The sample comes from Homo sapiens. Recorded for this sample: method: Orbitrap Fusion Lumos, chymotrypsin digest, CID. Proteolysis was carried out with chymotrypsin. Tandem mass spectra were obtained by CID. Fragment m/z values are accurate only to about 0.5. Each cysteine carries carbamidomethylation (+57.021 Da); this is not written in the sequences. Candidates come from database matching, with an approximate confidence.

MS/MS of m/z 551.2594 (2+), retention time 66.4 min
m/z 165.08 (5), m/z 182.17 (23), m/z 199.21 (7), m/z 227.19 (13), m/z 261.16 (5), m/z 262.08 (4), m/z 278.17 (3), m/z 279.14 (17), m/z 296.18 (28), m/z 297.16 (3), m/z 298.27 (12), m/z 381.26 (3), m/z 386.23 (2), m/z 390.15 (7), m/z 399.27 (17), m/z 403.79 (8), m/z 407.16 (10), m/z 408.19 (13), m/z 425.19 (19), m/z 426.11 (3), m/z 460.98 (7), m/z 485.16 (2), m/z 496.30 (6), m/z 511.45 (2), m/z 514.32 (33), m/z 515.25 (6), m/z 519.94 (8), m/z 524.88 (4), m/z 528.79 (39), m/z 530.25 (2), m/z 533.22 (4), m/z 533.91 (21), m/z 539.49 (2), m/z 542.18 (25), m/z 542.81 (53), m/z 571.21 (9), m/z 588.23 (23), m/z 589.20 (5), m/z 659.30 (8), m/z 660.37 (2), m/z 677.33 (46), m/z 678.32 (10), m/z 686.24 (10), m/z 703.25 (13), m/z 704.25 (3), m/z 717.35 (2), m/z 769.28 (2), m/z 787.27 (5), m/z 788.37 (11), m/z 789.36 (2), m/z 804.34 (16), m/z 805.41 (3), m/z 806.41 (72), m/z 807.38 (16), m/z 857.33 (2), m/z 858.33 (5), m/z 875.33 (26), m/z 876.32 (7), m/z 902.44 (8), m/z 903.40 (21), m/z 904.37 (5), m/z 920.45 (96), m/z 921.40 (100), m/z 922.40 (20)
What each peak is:
- b8+, 920.45
- b7+, 806.41
- b6+, 677.33
- b5+, 514.32
- y2+, 296.18
- y7+, 875.33
- parent-H2O++, 542.18
- y1+, 182.17
- y4+, 588.23
- b8-NH3+, 903.40
- y3+, 425.19
- y2-NH3+, 279.14
- b4+, 399.27
- y6+, 804.34
- b7+ isotope, 807.38
- y5+, 703.25
- b2+, 227.19
- y3-NH3+, 408.19
- b3+, 298.27
- b7-H2O+, 788.37
- b6+ isotope, 678.32
- y3-H2O+, 407.16
- y5-NH3+, 686.24
- y4-NH3+, 571.21
- b8-H2O+, 902.44
- b6-H2O+, 659.30
- a2+, 199.21
- y7+ isotope, 876.32
- b5+ isotope, 515.25
- b5-H2O+, 496.30
- y6-NH3+, 787.27
- y7-NH3+, 858.33
- y1-NH3+, 165.08
- y4+ isotope, 589.20
- b8-NH3+ isotope, 904.37
- y6+ isotope, 805.41
- y5+ isotope, 704.25
- b4-H2O+, 381.26
- y3+ isotope, 426.11
- y2-H2O+, 278.17
- b7-H2O+ isotope, 789.36
- b6-H2O+ isotope, 660.37
- y7-H2O+, 857.33
Top hit: ILATDYENY [0.99]
Mods: none | Molecular formula: C50H72N10O18 | Precursor mass error: +1.5 ppm | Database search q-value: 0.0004 | Neutral mass: 1100.504 Da | Order not shown by the fragments: none